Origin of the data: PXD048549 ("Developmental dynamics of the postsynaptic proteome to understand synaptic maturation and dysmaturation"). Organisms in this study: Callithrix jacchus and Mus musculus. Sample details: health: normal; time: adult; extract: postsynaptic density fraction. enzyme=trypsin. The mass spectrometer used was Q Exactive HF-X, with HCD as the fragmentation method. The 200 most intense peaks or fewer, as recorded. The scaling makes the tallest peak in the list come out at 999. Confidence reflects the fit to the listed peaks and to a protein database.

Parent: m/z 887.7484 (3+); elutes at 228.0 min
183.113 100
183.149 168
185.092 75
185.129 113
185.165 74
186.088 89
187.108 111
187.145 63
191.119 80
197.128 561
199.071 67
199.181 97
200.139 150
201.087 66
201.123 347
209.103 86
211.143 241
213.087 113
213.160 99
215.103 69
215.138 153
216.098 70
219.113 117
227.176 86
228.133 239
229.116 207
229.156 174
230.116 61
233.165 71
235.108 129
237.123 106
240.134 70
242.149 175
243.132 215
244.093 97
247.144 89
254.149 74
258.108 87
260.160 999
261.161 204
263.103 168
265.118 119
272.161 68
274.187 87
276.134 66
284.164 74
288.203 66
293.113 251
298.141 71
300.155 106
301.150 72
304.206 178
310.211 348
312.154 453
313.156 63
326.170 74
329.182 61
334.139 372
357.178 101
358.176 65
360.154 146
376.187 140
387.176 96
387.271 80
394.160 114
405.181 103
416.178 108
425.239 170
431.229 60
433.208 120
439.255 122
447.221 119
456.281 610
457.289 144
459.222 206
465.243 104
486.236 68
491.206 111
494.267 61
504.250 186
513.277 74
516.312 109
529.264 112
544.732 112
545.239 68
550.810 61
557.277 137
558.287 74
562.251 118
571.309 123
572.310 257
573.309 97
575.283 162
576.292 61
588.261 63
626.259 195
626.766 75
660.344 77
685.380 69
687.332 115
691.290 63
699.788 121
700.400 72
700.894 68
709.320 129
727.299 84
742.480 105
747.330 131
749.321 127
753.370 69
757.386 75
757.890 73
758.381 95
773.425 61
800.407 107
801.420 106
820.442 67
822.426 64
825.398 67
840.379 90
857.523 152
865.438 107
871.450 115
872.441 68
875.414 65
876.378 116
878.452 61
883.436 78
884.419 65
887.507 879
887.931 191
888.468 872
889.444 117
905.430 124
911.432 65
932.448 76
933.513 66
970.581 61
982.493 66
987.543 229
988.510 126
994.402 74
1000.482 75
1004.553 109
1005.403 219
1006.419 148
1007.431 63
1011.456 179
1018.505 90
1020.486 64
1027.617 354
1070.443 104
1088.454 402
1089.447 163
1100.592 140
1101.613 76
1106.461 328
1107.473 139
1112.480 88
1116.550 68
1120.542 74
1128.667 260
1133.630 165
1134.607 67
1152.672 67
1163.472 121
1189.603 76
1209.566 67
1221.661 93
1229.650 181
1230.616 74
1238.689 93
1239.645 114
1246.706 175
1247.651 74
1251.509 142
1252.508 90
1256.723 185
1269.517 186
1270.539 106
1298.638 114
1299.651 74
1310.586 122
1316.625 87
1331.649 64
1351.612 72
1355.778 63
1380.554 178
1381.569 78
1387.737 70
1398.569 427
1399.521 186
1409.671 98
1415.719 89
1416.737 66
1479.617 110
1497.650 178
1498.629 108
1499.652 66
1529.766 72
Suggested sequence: TVGM[+15.9949]VAGDEETYEVFADLFDPVIQ
Estimated confidence: 0.99
Chemical formula: C119H177N25O42S
Bonds covered: 14 of 23
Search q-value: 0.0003
Measured neutral mass: 2660.223 Da
Stretches of unproven order: T1-V2, G3-M4, G7-D8, F15-F19, P21-V22, I23-Q24
Labelled peaks:
- y2, 260.160
- y4, 456.281
- y5, 571.309
- b2, 201.123
- b4, 405.181
- b5, 504.250
- b6, 575.283
- b8, 747.330
- b9, 876.378
- b10, 1005.403
- b11, 1106.461
- b12, 1269.517
- b13, 1398.569
- b14, 1497.650
- y2-18, 242.149
- y2-17, 243.132
- y4-17, 439.255
- y9-17, 1000.482
- b2-18, 183.113
- b3-18, 240.134
- b4-18, 387.176
- b5-18, 486.236
- b6-18, 557.277
- b11-18, 1088.454
- b12-18, 1251.509
- b13-18, 1380.554
- b14-18, 1479.617
- int(VAG), 228.133
- int(AGD), 244.093
- int(ADL), 300.155
- int(PVI), 310.211
- int(DPV), 312.154
- int(FAD), 334.139
- int(EVF-18), 358.176
- int(FDP), 360.154
- int(EVF), 376.187
- int(ETY), 394.160
- int(DPVI), 425.239
- int(VFAD), 433.208
- int(EVFA), 447.221
- int(FDPV), 459.222
- y2 isotope, 261.161
- int(DPV) isotope, 313.156
- y4 isotope, 457.289
- b11-18 isotope, 1089.447
- b11 isotope, 1107.473
- b12-18 isotope, 1252.508
- b13-18 isotope, 1381.569